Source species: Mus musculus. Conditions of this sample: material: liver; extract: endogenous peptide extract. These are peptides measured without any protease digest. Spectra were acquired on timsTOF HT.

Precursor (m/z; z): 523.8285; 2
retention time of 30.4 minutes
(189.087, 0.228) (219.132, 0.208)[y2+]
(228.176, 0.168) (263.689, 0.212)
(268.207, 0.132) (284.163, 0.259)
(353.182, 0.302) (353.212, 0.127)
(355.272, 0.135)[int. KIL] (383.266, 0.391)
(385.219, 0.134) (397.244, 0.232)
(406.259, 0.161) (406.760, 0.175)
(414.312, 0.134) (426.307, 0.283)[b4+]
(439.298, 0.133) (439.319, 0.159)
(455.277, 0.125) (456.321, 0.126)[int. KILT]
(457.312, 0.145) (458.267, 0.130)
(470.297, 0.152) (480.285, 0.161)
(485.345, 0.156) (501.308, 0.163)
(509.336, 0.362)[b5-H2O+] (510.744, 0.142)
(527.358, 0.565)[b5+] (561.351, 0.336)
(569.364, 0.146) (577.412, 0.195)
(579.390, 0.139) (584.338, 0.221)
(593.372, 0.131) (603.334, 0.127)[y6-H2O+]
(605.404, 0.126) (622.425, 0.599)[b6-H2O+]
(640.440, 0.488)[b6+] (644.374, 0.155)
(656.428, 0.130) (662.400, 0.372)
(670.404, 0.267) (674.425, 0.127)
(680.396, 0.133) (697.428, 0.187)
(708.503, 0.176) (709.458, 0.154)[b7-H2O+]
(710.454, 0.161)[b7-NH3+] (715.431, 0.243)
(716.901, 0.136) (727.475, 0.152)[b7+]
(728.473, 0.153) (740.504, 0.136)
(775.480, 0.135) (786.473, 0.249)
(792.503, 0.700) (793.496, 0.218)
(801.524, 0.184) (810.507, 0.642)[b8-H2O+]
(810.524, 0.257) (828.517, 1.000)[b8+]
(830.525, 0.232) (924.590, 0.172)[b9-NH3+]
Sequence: AKILTISTLS, probability 99%
Mods: none
Molecular formula: C47H87N11O15
Error: +3.9 ppm
Matched intensity: 35%
Backbone bonds with an ion: 5 of 9
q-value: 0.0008
Measured neutral mass: 1045.642 Da
Residues whose order the peaks leave open: A1-L4, L9-S10